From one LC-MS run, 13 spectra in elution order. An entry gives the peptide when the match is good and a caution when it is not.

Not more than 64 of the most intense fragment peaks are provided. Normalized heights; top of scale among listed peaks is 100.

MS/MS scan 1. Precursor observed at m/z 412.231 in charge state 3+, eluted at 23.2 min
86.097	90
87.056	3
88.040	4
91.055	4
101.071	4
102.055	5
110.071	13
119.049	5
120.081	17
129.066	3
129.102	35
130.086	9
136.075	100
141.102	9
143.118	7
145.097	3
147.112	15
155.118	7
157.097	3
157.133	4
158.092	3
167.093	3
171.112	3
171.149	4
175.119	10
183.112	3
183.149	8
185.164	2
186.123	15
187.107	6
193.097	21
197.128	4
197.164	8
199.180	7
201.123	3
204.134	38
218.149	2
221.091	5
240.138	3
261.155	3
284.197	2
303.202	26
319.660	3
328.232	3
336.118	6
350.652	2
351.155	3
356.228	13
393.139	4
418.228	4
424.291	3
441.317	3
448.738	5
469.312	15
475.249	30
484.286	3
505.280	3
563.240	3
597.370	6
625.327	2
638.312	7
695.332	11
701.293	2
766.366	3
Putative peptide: [Carbamidomethyl]-KAVIAGYGDVGK (prob. 80%)
Labelled peaks:
147.112  y1
204.134  y2
303.202  y3
418.228  y4
475.249  y5
638.312  y6
319.660  y6 2+
695.332  y7
766.366  y8
186.123  b1
356.228  b3
469.312  b4
597.370  b6
129.102  y1-H2O
130.086  y1-NH3
187.107  y2-NH3
120.081  b2-H2O 2+
328.232  a3
441.317  a4
101.071  internal-AG-CO
129.066  internal-AG
143.118  internal-AV-CO
157.097  internal-VG
171.112  internal-AV
193.097  internal-GY-CO
221.091  internal-GY
284.197  internal-AVI
336.118  internal-YGD
393.139  internal-GYGD
86.097  immonium L/I
88.040  immonium D
136.075  immonium Y

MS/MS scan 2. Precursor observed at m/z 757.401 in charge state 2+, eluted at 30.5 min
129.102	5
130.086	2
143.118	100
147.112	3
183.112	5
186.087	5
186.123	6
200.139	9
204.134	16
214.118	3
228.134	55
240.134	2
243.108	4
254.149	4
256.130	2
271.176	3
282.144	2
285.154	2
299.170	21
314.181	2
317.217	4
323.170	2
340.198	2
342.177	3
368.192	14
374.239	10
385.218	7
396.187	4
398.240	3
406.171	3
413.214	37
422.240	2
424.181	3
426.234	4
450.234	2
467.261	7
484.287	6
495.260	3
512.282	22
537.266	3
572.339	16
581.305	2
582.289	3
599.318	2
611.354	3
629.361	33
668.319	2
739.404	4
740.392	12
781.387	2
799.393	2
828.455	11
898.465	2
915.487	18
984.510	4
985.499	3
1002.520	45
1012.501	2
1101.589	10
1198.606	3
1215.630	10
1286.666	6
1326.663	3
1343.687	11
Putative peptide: [Carbamidomethyl]-LGANVSSAQGPTGLGK (prob. 85%)
Labelled peaks:
147.112  y1
204.134  y2
317.217  y3
374.239  y4
572.339  y6
629.361  y7
828.455  y9
915.487  y10
1002.520  y11
1101.589  y12
1215.630  y13
1286.666  y14
1343.687  y15
228.134  b2
299.170  b3
413.214  b4
512.282  b5
599.318  b6
129.102  y1-H2O
130.086  y1-NH3
186.123  y2-H2O
611.354  y7-H2O
739.404  y8-H2O
740.392  y8-NH3
898.465  y10-NH3
984.510  y11-H2O
985.499  y11-NH3
1198.606  y13-NH3
1326.663  y15-NH3
396.187  b4-NH3
495.260  b5-NH3
581.305  b6-H2O
582.289  b6-NH3
143.118  a1
200.139  a2
271.176  a3
385.218  a4
484.287  a5
186.087  internal-AN
214.118  internal-NV
243.108  internal-GAN
256.130  internal-GPT
285.154  internal-ANV
342.177  internal-GANV
426.234  internal-PTGLG

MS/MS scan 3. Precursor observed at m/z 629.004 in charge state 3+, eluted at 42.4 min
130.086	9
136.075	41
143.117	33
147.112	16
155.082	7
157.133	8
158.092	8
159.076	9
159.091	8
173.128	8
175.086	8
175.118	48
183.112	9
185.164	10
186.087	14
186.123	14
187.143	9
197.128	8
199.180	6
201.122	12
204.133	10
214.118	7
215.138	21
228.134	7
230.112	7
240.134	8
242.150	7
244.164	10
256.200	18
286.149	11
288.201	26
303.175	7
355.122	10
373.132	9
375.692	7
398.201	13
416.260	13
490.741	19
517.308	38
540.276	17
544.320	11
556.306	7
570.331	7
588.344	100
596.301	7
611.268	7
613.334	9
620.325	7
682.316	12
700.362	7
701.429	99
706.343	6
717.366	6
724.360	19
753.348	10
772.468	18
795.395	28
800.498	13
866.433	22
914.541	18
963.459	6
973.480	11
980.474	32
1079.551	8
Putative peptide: [Carbamidomethyl]-IGVMGGEQAANVLATIQR (prob. 65%)
Labelled peaks:
175.118  y1
303.175  y2
416.260  y3
517.308  y4
588.344  y5
701.429  y6
800.498  y7
914.541  y8
228.134  b2
158.092  y1-NH3
286.149  y2-NH3
570.331  y5-H2O
143.117  a1

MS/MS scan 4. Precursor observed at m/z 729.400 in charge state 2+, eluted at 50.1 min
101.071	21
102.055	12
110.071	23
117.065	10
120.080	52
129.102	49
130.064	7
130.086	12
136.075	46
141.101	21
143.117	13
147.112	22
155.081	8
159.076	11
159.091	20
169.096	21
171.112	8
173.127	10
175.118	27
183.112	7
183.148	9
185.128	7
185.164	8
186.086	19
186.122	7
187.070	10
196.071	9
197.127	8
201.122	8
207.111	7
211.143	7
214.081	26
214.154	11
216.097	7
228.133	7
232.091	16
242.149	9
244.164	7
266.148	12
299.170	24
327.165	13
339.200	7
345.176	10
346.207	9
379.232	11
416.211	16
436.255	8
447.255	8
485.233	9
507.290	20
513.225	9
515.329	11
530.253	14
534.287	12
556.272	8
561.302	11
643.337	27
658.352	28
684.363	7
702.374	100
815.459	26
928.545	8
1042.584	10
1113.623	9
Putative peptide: [Carbamidomethyl]-SSLANLIPASTGAAK (prob. 70%)
Labelled peaks:
147.112  y1
346.207  y4
447.255  y5
534.287  y6
702.374  y8
815.459  y9
928.545  y10
1042.584  y11
1113.623  y12
232.091  b2
345.176  b3
416.211  b4
530.253  b5
643.337  b6
129.102  y1-H2O
130.086  y1-NH3
201.122  y2-NH3
684.363  y8-H2O
214.081  b2-H2O
327.165  b3-H2O
513.225  b5-NH3
117.065  a1
299.170  internal-LAN
485.233  internal-PASTGA

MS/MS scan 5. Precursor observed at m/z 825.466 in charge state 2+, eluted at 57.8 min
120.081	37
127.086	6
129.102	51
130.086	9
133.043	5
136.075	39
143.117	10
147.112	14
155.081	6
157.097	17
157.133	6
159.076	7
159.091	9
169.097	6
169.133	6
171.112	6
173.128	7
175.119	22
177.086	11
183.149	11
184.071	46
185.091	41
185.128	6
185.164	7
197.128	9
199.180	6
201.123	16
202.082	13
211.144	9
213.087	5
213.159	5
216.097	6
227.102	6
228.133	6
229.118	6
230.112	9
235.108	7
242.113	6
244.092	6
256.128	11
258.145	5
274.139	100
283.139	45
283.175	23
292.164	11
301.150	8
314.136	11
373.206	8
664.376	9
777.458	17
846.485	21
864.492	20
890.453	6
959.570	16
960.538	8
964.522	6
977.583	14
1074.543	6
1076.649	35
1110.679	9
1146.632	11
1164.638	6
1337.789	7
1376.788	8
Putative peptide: [Carbamidomethyl]-GSVPGKPGNLLSIVPSA (prob. 40%)
Labelled peaks:
177.086  y2
274.139  y3
373.206  y4
202.082  b2
301.150  b3
964.522  b10
1164.638  b12
1376.788  b14
159.076  y2-H2O
256.128  y3-H2O
184.071  b2-H2O
283.139  b3-H2O
1146.632  b12-H2O
283.175  internal-PGK

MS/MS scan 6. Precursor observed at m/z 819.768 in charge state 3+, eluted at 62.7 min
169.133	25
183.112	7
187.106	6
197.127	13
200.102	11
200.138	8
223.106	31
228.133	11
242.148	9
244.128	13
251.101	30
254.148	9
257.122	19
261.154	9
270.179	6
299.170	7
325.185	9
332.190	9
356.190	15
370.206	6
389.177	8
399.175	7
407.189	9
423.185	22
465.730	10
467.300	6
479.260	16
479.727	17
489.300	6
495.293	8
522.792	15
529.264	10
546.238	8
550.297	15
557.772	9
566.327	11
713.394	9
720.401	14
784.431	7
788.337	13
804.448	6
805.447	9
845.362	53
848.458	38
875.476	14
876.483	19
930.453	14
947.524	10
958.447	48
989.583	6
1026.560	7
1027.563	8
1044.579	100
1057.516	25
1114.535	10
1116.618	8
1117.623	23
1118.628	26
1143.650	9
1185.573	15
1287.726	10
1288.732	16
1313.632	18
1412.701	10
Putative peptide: HNFFGGQGIVGAQVPVGAGLAFANK isolated at M+1 (prob. 99%)
Labelled peaks:
261.154  y2
332.190  y3
479.260  y4
550.297  y5
720.401  y7
848.458  y9
947.524  y10
1044.579  y11
522.792  y11 2+
1143.650  y12
399.175  b3
546.238  b4
788.337  b7
845.362  b8
423.185  b8 2+
958.447  b9
479.727  b9 2+
1057.516  b10
529.264  b10 2+
1114.535  b11
557.772  b11 2+
1185.573  b12
1313.632  b13
1412.701  b14
244.128  y2-NH3
930.453  a9
169.133  internal-VP-CO
197.127  internal-VP
200.102  internal-AQ
200.138  internal-QV-CO
228.133  internal-QV
242.148  internal-AGL
254.148  internal-PVG
257.122  internal-GAQ
270.179  internal-GIV
299.170  internal-QGI
325.185  internal-QVP
356.190  internal-GQGI
495.293  internal-PVGAGL

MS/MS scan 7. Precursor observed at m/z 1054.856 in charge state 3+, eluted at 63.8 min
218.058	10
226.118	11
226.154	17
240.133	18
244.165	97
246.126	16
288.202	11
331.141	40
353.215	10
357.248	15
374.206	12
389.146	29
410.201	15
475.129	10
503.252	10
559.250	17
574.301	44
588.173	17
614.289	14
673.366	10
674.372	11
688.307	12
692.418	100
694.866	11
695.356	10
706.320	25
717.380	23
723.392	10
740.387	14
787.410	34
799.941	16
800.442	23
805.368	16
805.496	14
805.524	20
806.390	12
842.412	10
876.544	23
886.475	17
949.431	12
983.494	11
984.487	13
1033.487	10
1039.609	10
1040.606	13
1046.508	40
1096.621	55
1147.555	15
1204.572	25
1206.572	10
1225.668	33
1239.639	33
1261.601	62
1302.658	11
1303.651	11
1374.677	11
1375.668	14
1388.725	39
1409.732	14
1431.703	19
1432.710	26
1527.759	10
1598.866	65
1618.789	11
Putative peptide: VAC[Carbamidomethyl]LDFVKPSPAGTTWGLGGTC[Carbamidomethyl]VNVGC[Carbamidomethyl]IPK isolated at M+1 (prob. 99%)
Labelled peaks:
244.165  y2
357.248  y3
574.301  y5
673.366  y6
787.410  y7
886.475  y8
1046.508  y9
1147.555  y10
1204.572  y11
1261.601  y12
1374.677  y13
1431.703  y14
331.141  b3
559.250  b5
706.320  b6
226.154  y2-H2O
688.307  b6-H2O
1527.759  b15-NH3
226.118  internal-PAG
389.146  internal-C[Carbamidomethyl]LD
410.201  internal-PSPAG
614.289  internal-PAGTTW
674.372  y6 isotope
1432.710  y14 isotope

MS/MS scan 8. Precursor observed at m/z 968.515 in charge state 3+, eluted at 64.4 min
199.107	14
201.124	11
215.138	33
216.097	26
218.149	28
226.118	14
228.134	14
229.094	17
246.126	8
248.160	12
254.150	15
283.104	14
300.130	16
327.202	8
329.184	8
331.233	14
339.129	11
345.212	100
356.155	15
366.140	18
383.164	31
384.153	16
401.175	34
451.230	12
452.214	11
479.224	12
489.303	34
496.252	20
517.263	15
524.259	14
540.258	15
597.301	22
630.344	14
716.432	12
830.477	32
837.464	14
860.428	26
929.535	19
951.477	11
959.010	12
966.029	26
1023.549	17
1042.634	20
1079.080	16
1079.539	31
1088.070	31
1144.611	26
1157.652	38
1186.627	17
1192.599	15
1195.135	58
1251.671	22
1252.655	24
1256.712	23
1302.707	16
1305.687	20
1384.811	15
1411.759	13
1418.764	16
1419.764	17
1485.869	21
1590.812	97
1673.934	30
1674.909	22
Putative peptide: ANNTLTIEDSGIGMTKVDLVNNLGTIAK isolated at M+1 (prob. 99%)
Labelled peaks:
218.149  y2
331.233  y3
489.303  y5
716.432  y7
830.477  y8
929.535  y9
1042.634  y10
1157.652  y11
1256.712  y12
1384.811  y13
1485.869  y14
1673.934  y16
837.464  y16 2+
966.029  y19 2+
1023.549  y20 2+
1088.070  y21 2+
1144.611  y22 2+
1195.135  y23 2+
1251.671  y24 2+
300.130  b3
401.175  b4
201.124  y2-NH3
1079.080  y21-H2O 2+
1079.539  y21-NH3 2+
1186.627  y23-NH3 2+
283.104  b3-NH3
383.164  b4-H2O
384.153  b4-NH3
496.252  b5-H2O
597.301  b6-H2O
215.138  internal-TL
216.097  internal-NT
228.134  internal-NL
229.094  internal-NN
327.202  internal-LVN
329.184  internal-NTL

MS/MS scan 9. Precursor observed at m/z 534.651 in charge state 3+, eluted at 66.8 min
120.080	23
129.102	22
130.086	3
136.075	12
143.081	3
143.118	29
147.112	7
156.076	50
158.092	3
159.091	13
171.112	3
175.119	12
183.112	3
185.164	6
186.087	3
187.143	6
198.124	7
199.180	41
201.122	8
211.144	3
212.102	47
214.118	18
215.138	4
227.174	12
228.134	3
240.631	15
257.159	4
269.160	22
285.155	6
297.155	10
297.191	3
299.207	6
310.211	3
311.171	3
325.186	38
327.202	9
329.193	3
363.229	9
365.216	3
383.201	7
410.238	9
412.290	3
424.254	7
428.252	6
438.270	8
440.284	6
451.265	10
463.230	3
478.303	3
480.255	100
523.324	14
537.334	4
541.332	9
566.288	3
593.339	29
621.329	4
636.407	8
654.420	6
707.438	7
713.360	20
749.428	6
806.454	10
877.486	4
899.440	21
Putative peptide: LLGGVTIAAGGVLPNIH (prob. 99%)
Labelled peaks:
156.076  y1
269.160  y2
383.201  y3
480.255  y4
240.631  y4 2+
593.339  y5
749.428  y7
806.454  y8
877.486  y9
227.174  b2
440.284  b5
541.332  b6
654.420  b7
463.230  y4-NH3
523.324  b6-H2O
636.407  b7-H2O
707.438  b8-H2O
199.180  a2
412.290  a5
143.081  internal-AA
143.118  internal-LG-CO
171.112  internal-LG
183.112  internal-VT-H2O
186.087  internal-AGG
187.143  internal-TI-CO
201.122  internal-VT
211.144  internal-LP
212.102  internal-PN
214.118  internal-GGV
215.138  internal-TI
228.134  internal-NI
285.155  internal-AGGV
310.211  internal-VLP
325.186  internal-LPN
327.202  internal-LGGV
424.254  internal-VLPN
438.270  internal-LPNI

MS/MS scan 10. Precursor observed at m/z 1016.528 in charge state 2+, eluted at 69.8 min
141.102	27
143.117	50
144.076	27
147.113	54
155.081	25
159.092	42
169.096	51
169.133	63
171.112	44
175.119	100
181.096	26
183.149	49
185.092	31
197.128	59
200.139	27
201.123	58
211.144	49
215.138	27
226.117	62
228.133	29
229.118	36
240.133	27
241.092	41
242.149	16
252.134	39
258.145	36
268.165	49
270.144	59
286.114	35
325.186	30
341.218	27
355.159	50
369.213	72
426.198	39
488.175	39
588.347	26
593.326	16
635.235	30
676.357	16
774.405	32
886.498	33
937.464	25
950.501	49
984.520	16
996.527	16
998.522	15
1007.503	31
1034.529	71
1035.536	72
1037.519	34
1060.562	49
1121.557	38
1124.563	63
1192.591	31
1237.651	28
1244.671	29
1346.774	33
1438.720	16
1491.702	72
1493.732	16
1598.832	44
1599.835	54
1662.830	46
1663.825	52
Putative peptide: VPATPQEALSSPLM[Oxidation]GLFEK isolated at M+1 (prob. 95%)
Labelled peaks:
147.113  y1
593.326  y5
950.501  y8
1037.519  y9
1124.563  y10
1237.651  y11
1662.830  y15
197.128  b2
268.165  b3
369.213  b4
1438.720  b14
258.145  y2-H2O
886.498  y8-CH4SO
1060.562  y10-CH4SO
1598.832  y15-CH4SO
169.133  a2
341.218  a4
1007.503  precursor-NH3 2+
252.134  internal-PAT-H2O
270.144  internal-PAT
355.159  internal-PQE
426.198  internal-PQEA
1599.835  y15-CH4SO isotope
1663.825  y15 isotope

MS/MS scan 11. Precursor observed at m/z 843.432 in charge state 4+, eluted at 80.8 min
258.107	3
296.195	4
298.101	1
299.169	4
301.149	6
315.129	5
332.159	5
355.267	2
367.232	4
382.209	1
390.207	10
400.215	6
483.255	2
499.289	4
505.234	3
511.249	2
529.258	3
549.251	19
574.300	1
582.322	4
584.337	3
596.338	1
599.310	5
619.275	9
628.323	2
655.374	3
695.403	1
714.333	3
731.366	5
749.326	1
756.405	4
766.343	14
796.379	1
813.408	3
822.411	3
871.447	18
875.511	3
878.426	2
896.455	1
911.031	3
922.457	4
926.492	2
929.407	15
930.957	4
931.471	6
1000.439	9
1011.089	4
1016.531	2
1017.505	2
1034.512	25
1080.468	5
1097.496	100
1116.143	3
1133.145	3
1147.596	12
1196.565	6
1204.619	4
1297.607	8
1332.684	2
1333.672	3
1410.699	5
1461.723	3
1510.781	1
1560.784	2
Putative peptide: KLINDATDYLGQEVTQAVITVPAYFNDSQR isolated at M+1 (prob. 99%)
Labelled peaks:
390.207  y3
505.234  y4
619.275  y5
766.343  y6
929.407  y7
1000.439  y8
1097.496  y9
549.251  y9 2+
1196.565  y10
1297.607  y11
1410.699  y12
355.267  b3
584.337  b5
655.374  b6
871.447  b8
1034.512  b9
1147.596  b10
574.300  b10 2+
1204.619  b11
1332.684  b12
1461.723  b13
731.366  b13 2+
1560.784  b14
930.957  b17 2+
1080.468  y9-NH3
896.455  y16-H2O 2+
822.411  b15-H2O 2+
922.457  b17-NH3 2+
258.107  internal-QE
299.169  internal-LGQ
301.149  internal-TQA
315.129  internal-GQE
332.159  internal-PAY
400.215  internal-VTQA

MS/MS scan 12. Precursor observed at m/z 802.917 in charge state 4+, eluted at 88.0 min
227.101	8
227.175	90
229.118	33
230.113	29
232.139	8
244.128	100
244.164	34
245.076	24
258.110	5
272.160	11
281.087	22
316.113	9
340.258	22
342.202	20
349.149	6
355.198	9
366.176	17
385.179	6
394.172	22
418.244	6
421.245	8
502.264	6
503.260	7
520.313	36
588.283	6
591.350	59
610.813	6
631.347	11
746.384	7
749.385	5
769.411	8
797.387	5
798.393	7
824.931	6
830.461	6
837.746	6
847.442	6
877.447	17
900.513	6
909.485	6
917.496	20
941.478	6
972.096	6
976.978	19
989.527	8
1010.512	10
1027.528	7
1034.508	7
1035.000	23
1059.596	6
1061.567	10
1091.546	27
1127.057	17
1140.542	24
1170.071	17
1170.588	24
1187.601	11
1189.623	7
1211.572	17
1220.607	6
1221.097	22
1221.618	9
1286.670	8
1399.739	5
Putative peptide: ILLLDEATSALDAESEHLVQEAIDKAAEGR isolated at M+1 (prob. 99%)
Labelled peaks:
232.139  y2
503.260  y5
631.347  y6
746.384  y7
1187.601  y11
1286.670  y12
1399.739  y13
941.478  y17 2+
976.978  y18 2+
1034.508  y19 2+
1170.071  y22 2+
1220.607  y23 2+
837.746  y24 3+
227.175  b2
340.258  b3
1170.588  y11-NH3
824.931  y15-NH3 2+
1211.572  y23-H2O 2+
798.393  precursor-NH3 4+
258.110  internal-AEG
272.160  internal-SAL
316.113  internal-DEA
342.202  internal-LLD
1035.000  y19 2+ isotope

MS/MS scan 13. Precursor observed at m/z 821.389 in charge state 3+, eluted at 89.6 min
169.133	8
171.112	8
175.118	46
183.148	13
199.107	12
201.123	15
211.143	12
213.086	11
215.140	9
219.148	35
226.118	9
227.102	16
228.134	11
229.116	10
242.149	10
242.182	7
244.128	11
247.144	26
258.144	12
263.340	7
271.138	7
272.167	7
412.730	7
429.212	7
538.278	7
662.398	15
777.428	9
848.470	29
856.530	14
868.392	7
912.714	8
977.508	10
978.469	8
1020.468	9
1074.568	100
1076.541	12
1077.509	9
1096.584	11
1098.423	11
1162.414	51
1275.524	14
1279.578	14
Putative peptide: VFIM[Oxidation]DNC[Carbamidomethyl]EDILPEWLQFVR with a sodium ion in place of a proton (+21.982 Da) (unlocalised) (prob. 90%)
Labelled peaks:
175.118  y1
662.398  y5
848.470  y6
977.508  y7
1074.568  y8
247.144  b2
1162.414  b9
219.148  a2
183.148  internal-LP-CO
199.107  internal-PE-CO
201.123  internal-DI-CO
211.143  internal-LP
227.102  internal-PE
229.116  internal-DI
242.149  internal-LQ
429.212  internal-EWL

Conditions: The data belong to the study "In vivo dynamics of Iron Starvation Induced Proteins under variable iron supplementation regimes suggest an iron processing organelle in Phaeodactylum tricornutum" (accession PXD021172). Species: Phaeodactylum tricornutum. The digest was prepared with trypsin. Instrument of acquisition: Q Exactive Plus.